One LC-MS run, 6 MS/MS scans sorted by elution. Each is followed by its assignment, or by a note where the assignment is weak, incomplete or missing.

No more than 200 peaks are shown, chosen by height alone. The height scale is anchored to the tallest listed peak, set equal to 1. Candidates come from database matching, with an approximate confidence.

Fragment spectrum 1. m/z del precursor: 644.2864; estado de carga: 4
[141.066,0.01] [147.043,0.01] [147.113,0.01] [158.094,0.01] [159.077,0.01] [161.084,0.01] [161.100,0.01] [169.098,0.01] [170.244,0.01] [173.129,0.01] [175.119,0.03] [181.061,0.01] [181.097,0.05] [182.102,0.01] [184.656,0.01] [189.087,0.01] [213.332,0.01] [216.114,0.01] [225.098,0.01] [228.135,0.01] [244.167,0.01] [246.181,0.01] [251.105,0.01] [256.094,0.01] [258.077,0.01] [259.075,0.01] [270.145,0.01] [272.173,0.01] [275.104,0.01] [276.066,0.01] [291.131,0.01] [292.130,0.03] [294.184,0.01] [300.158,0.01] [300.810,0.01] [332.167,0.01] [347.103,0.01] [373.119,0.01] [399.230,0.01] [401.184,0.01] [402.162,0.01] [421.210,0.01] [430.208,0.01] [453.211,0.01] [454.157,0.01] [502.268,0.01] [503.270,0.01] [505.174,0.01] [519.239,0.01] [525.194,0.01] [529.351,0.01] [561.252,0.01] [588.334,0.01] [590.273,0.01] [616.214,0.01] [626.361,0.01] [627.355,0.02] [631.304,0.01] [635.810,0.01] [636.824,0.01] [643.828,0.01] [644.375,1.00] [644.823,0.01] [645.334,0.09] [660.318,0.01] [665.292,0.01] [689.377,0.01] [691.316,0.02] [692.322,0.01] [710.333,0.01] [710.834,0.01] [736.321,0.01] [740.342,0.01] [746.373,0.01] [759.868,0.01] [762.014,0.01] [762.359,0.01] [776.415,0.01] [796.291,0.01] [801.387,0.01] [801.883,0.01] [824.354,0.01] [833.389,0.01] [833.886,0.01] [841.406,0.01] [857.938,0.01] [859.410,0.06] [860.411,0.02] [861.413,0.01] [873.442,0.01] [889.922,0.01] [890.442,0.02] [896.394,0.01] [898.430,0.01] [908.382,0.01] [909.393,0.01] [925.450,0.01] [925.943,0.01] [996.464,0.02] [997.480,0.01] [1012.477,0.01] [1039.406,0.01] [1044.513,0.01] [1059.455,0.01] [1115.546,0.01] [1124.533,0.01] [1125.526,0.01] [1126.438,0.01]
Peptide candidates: {"YQGTDC[Carbamidomethyl]ALM[Oxidation]VSAHQHPATAC[Carbamidomethyl]SPR": "99%"}
Modified residues: carbamidomethylation on C6, oxidation on M9 and carbamidomethylation on C20
Elemental formula: C105H164N34O36S3
Theoretical neutral mass: 2573.1210 Da
Explained intensity: 19%
Stretches of unproven order: Y1-Q2, G3-C6, S11-A12, C20-S21
Peak annotations:
158.094  y1-NH3
175.119  y1
270.145  internal-PAT
272.173  y2
275.104  b2-NH3
292.130  b2
332.167  internal-ALM[Oxidation]
347.103  internal-DC[Carbamidomethyl]A
402.162  internal-QGTD
421.210  y8-H2O²⁺
430.208  y8²⁺
519.239  y4
590.273  y5
631.304  y11²⁺
691.316  y6
692.322  y6 isotope
710.333  y13²⁺
710.834  y13²⁺ isotope
759.868  y14²⁺
762.359  y7
796.291  b7
801.387  y15-CH4SO²⁺
801.883  y15-CH4SO²⁺ isotope
833.389  y15²⁺
833.886  y15²⁺ isotope
841.406  y8-H2O
859.410  y8
860.411  y8 isotope
861.413  y8 2nd isotope
889.922  y16²⁺
925.450  y17²⁺
996.464  y9
1039.406  b9-NH3
1124.533  y10

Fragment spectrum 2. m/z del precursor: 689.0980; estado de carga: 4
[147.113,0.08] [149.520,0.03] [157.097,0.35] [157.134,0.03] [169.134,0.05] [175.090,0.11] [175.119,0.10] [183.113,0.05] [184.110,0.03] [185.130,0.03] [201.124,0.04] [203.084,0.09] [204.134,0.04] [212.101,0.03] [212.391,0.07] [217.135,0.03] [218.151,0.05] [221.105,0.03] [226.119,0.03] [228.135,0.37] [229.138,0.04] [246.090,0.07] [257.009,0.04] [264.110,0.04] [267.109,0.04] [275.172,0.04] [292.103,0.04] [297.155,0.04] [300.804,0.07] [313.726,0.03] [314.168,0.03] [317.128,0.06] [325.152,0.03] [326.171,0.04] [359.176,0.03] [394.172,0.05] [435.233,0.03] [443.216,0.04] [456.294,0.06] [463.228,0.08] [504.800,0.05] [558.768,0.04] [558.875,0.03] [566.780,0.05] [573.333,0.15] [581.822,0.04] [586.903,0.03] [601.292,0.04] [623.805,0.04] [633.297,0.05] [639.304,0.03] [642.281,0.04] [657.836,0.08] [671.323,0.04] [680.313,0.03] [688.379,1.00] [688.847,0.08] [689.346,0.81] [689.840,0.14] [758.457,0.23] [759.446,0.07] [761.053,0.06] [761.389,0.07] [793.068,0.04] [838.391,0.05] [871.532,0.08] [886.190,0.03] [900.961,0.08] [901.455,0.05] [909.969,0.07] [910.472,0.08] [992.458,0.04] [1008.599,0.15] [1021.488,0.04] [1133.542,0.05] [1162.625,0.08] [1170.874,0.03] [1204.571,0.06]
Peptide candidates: {"GVAM[Oxidation]NPVEHPFGGGNHQHIGKPSTIR": "85%"}
Modified residues: oxidation on M4
Elemental formula: C119H185N39O35S
Theoretical neutral mass: 2752.3616 Da
Explained intensity: 25%
Stretches of unproven order: G1-V2, M4-Q17, G20-K21, P22-I25
Peak annotations:
157.097  b2
175.119  y1
228.135  b3
229.138  b3 isotope
326.171  internal-PVE
463.228  internal-PVEH
504.800  y9²⁺
573.333  y5
758.457  y7
871.532  y8
1008.599  y9

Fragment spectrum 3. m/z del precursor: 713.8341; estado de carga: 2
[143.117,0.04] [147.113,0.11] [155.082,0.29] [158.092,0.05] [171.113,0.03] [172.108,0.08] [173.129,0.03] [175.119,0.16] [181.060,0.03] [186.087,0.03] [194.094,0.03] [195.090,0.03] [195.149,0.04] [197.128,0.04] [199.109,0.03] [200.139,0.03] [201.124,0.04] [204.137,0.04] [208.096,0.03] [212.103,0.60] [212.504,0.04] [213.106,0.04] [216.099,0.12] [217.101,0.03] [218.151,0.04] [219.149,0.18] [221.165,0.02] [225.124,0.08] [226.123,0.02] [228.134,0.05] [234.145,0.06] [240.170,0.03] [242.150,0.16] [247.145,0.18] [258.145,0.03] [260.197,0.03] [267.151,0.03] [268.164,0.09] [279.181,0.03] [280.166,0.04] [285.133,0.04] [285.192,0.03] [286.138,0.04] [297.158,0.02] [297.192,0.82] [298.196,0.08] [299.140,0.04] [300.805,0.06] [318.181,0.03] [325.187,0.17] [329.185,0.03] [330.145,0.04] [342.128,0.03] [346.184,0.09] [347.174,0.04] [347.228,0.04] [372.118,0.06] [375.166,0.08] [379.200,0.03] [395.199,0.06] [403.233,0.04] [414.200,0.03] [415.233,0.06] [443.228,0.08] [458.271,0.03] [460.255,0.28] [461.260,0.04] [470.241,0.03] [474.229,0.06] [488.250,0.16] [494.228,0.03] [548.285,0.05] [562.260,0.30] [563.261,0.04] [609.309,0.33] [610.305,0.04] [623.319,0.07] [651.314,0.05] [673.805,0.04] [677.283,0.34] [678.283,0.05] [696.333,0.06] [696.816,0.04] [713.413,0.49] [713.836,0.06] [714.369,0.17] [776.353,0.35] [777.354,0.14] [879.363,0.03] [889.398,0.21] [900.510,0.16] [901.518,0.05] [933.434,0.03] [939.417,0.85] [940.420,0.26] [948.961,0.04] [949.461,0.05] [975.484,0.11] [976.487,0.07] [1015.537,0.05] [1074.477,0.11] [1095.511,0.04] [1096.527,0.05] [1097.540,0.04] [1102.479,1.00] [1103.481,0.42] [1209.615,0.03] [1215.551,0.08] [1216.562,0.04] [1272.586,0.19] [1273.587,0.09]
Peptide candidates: {"GPGLYYVDSEGNR": "95%"}
Modified residues: none
Elemental formula: C62H91N17O22
Theoretical neutral mass: 1425.6525 Da
Explained intensity: 58%
Stretches of unproven order: G1-P2, S9-E10, G11-N12
Peak annotations:
143.117  internal-GL-CO
155.082  b2
158.092  y1-NH3
171.113  internal-GL
175.119  y1
194.094  b3-H2O
212.103  b3
213.106  b3 isotope
268.164  internal-PGL
297.192  a4
298.196  a4 isotope
325.187  b4
346.184  y3
460.255  a5
461.260  a5 isotope
470.241  b5-H2O
488.250  b5
562.260  y5
563.261  y5 isotope
623.319  a6
651.314  b6
677.283  y6
678.283  y6 isotope
713.836  prec²⁺
776.353  y7
777.354  y7 isotope
939.417  y8
940.420  y8 isotope
1102.479  y9
1103.481  y9 isotope
1272.586  y11
1273.587  y11 isotope

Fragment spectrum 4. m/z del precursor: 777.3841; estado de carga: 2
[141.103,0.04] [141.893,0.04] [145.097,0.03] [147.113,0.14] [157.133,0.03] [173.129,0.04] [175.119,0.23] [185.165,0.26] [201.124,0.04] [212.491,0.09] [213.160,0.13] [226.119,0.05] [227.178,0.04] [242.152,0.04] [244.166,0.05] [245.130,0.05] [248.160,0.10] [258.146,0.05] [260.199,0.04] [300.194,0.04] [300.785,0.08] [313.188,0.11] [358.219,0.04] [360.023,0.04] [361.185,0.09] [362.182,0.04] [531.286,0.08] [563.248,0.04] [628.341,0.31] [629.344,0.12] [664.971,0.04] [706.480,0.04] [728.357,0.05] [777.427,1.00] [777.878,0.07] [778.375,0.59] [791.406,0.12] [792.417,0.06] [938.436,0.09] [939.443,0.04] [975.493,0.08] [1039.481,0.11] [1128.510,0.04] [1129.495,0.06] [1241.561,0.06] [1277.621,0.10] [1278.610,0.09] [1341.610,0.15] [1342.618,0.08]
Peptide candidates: {"LLSGGSTM[Oxidation]YPGIADR": "98%"}
Modified residues: oxidation on M8
Elemental formula: C66H108N18O23S
Theoretical neutral mass: 1552.7555 Da
Explained intensity: 26%
Stretches of unproven order: S3-S6, G11-I12, A13-D14
Peak annotations:
175.119  y1
227.178  b2
242.152  internal-GIA
258.146  internal-LSG
361.185  y3
531.286  y5
628.341  y6
629.344  y6 isotope
791.406  y7
938.436  y8
939.443  y8 isotope
975.493  y9-CH4SO
1039.481  y9

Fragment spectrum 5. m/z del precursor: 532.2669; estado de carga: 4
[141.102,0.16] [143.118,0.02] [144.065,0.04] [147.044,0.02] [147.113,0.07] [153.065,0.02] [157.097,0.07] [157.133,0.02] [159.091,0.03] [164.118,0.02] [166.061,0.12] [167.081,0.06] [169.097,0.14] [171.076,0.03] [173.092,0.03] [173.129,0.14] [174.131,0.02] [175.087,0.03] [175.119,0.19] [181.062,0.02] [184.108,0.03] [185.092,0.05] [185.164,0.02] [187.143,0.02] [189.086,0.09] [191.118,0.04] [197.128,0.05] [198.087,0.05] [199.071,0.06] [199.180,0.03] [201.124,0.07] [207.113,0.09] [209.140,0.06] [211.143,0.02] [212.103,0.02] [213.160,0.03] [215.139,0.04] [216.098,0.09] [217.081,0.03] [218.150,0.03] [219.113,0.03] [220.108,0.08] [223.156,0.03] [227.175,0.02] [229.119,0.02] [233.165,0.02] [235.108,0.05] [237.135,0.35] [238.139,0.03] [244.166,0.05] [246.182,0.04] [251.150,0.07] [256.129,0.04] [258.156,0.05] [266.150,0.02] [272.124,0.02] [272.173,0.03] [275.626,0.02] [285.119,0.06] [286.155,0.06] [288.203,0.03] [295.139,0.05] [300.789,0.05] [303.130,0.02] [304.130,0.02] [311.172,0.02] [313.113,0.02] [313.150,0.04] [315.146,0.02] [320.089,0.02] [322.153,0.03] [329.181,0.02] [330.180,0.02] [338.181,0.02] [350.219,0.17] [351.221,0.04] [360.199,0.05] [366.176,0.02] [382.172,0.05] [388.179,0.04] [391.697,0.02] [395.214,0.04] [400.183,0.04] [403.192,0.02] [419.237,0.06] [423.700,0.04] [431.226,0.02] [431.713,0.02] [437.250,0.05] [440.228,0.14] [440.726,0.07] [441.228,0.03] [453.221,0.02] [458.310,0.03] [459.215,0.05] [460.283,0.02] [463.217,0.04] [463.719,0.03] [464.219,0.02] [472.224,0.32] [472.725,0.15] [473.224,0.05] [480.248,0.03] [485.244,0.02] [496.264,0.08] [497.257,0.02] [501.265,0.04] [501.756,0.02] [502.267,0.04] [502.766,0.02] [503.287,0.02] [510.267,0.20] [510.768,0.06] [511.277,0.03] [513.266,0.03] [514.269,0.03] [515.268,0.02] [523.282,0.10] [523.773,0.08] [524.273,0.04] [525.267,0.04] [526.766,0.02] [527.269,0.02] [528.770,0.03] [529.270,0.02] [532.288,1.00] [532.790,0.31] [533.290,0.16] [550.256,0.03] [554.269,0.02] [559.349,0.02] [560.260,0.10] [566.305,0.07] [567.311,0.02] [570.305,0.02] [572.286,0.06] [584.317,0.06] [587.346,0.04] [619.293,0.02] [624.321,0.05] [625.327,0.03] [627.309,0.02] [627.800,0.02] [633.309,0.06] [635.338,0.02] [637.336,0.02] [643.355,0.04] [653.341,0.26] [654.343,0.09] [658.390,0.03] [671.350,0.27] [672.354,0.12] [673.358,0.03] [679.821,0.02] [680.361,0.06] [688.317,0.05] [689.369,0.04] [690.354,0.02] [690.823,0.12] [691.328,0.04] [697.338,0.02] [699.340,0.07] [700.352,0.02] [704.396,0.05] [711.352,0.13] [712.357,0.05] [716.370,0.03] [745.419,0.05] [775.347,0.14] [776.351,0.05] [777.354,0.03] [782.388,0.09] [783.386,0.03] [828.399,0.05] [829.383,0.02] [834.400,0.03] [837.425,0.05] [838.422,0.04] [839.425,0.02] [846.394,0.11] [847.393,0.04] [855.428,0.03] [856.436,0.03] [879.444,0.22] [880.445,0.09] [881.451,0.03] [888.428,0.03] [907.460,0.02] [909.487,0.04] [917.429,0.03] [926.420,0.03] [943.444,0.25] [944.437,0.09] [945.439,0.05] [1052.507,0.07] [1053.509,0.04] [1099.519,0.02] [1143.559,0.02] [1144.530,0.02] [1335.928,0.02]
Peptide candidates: {"VHLSFSPSQSLPASQTHM[Oxidation]R": "99%"}
Modified residues: oxidation on M18
Elemental formula: C91H144N28O29S
Theoretical neutral mass: 2125.0375 Da
Explained intensity: 55%
Stretches of unproven order: V1-H2
Peak annotations:
141.102  internal-PA-CO
153.065  y2-NH3²⁺
157.097  internal-SP-CO
167.081  internal-SP-H2O
169.097  internal-PA
173.129  internal-LS-CO
174.131  internal-LS-CO isotope
175.119  y1
185.092  internal-SP
198.087  internal-SQ-H2O
201.124  internal-LS
207.113  internal-SF-CO
209.140  a2
211.143  internal-LP
216.098  internal-SQ
223.156  internal-HL-CO
235.108  internal-SF
237.135  b2
238.139  b2 isotope
251.150  internal-HL
256.129  internal-PAS
258.156  y2-CH4SO
272.124  y4-NH3²⁺
285.119  internal-SQS-H2O
295.139  internal-PSQ-H2O
303.130  internal-SQS
311.172  internal-QSL-H2O
313.150  internal-PSQ
315.146  y8³⁺
322.153  y2
329.181  internal-QSL
338.181  internal-HLS
350.219  b3
351.221  b3 isotope
388.179  y6²⁺
391.697  y7-CH4SO²⁺
395.214  y3-CH4SO
400.183  internal-SPSQ
419.237  b4-H2O
423.700  y7²⁺
437.250  b4
440.228  y8-CH4SO²⁺
440.726  y8-CH4SO²⁺ isotope
441.228  y8-CH4SO²⁺ 2nd isotope
459.215  y3
463.217  y8-H2O²⁺
463.719  y8-H2O²⁺ isotope
464.219  y8-H2O²⁺ 2nd isotope
472.224  y8²⁺
472.725  y8²⁺ isotope
473.224  y8²⁺ 2nd isotope
496.264  y4-CH4SO
513.266  internal-PSQSL
526.766  b10-H2O²⁺
527.269  b10-H2O²⁺ isotope
528.770  y9²⁺
529.270  y9²⁺ isotope
560.260  y4
566.305  b5-H2O
567.311  b5-H2O isotope
572.286  y10²⁺
584.317  b5
624.321  y5-CH4SO
625.327  y5-CH4SO isotope
627.309  y11-H2O²⁺
627.800  y11-NH3²⁺
643.355  a6
653.341  b6-H2O
654.343  b6-H2O isotope
671.350  b6
672.354  b6 isotope
673.358  b6 2nd isotope
679.821  y12²⁺
688.317  y5
711.352  b14-NH3²⁺
775.347  y6
776.351  y6 isotope
777.354  y6 2nd isotope
782.388  y7-CH4SO
783.386  y7-CH4SO isotope
837.425  b8-H2O
838.422  b8-H2O isotope
839.425  b8-H2O 2nd isotope
846.394  y7
847.393  y7 isotope
855.428  b8
879.444  y8-CH4SO
880.445  y8-CH4SO isotope
881.451  y8-CH4SO 2nd isotope
926.420  y8-NH3
943.444  y8
1052.507  b10-H2O
1053.509  b10-H2O isotope
1143.559  y10

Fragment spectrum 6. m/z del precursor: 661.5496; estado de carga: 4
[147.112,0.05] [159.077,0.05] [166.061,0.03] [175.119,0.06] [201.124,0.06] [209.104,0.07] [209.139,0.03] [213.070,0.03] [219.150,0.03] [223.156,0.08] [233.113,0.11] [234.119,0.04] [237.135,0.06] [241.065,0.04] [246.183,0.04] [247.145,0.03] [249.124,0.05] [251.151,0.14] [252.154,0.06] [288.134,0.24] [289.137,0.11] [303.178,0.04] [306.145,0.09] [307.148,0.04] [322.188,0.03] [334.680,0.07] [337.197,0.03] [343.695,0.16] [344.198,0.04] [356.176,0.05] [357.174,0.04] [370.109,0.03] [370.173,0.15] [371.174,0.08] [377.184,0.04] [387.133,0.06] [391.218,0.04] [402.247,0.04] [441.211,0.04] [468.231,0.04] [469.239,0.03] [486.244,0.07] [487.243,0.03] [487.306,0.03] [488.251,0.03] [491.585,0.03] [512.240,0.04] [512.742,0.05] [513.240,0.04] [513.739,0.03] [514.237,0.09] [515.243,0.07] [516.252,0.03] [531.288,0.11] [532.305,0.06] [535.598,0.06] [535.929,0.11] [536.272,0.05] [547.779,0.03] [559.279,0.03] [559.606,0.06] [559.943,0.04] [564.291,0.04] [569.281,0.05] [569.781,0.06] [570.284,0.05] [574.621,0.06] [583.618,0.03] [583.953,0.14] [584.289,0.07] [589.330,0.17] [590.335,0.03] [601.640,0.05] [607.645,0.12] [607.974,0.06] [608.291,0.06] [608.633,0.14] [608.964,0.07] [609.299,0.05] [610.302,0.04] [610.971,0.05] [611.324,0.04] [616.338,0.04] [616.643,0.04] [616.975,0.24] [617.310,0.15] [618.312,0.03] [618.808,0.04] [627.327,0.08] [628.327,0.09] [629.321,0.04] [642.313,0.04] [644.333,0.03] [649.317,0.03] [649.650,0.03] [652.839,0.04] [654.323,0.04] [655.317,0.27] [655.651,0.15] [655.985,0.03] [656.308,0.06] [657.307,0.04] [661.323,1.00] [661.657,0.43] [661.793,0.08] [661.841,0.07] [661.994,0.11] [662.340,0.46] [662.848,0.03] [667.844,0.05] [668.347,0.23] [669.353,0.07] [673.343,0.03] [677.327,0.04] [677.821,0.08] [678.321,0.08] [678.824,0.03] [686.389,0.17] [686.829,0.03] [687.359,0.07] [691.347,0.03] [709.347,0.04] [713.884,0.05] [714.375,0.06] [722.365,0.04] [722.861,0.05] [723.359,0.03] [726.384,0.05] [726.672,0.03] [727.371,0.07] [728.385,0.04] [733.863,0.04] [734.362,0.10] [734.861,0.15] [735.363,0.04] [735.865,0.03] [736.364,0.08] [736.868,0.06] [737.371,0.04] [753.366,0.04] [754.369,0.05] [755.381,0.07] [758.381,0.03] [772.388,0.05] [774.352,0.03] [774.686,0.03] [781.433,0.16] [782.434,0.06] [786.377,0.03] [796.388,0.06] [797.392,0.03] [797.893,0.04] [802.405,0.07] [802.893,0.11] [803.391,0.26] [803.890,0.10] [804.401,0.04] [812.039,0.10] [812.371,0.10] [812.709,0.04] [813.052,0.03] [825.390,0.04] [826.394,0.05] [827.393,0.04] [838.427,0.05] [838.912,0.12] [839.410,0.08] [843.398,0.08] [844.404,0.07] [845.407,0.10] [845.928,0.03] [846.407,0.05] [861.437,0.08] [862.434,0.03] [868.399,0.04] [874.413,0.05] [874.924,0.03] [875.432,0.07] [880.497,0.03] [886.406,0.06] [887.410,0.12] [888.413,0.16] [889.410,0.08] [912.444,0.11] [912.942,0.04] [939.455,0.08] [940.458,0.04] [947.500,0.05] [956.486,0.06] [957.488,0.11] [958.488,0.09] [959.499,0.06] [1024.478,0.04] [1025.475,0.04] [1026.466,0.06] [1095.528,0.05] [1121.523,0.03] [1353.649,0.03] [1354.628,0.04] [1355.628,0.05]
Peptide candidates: {"C[Carbamidomethyl]PEMTDQAHM[Oxidation]PYTNAVIHEVQR": "55%", "C[Carbamidomethyl]PEM[Oxidation]TDQAHMPYTNAVIHEVQR": "35%"}
Localization is not certain.
Peak annotations (best match):
175.119  y1
303.178  y2
334.680  y5²⁺
387.133  b3
391.218  y6²⁺
402.247  y3
531.288  y4
668.347  y5
669.353  y5 isotope
709.347  y18³⁺
713.884  y12²⁺
781.433  y6
782.434  y6 isotope
880.497  y7

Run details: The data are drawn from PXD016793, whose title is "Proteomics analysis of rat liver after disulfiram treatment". The sample was prepared from Rattus norvegicus. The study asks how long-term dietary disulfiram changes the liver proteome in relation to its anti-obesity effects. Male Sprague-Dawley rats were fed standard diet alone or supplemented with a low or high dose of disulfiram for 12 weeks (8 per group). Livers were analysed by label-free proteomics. The enzyme used for digestion was trypsin. Spectra were acquired by HCD fragmentation; the instrument was Q Exactive.